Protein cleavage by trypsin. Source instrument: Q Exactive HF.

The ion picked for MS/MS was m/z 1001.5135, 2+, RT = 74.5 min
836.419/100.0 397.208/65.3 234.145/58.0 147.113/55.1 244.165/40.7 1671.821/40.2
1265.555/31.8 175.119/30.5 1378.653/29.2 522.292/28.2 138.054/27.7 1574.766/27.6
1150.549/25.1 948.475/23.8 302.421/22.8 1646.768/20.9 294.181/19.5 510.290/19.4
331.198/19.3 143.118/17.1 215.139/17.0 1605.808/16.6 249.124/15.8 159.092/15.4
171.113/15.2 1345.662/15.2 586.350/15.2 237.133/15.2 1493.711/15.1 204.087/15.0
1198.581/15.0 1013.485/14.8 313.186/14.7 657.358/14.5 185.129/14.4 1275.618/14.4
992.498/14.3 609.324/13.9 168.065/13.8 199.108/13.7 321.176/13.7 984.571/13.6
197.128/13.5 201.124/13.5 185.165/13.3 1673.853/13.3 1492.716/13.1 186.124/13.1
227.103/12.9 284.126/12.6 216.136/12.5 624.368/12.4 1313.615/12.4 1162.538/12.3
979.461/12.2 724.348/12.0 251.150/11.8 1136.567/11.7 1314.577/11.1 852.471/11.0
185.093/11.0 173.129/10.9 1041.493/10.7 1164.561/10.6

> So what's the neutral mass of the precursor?
Applying (m/z − 1.00728) × 2 yields 2001.012 Da.

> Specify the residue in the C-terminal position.
K, lysine.

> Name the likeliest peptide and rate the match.
KTTPPVLDSDGSFFLYSK
Confidence: very strong

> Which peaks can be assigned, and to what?
147.113 (y1), 171.113 (internal TP-CO), 197.128 (internal PV), 199.108 (internal TP), 216.136 (y2-H2O), 234.145 (y2), 294.181 (internal PPV), 313.186 (b3-H2O), 331.198 (b3), 397.208 (y3), 510.290 (y4), 522.292 (internal PPVLD), 609.324 (internal PPVLDS), 624.368 (b6), 657.358 (y5), 836.419 (y15++), 852.471 (b8), 948.475 (y8), 992.498 (precursor-H2O++), 1150.549 (y10), 1198.581 (b12), 1265.555 (y11), 1345.662 (b13), 1378.653 (y12), 1492.716 (b14), 1493.711 (b14 isotope), 1574.766 (y14), 1605.808 (b15), 1671.821 (y15)

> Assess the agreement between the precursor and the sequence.
Since the calculated m/z is 1001.5120, the error works out to +1.5 ppm.

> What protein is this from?
Immunoglobulin gamma-1 heavy chain (P0DOX5), residues 394 to 411 (shared; other genes: 1).

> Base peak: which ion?
The identity of the m/z 836.419 peak is y15++: the last 15 residues (PPVLDSDGSFFLYSK), charge 2+.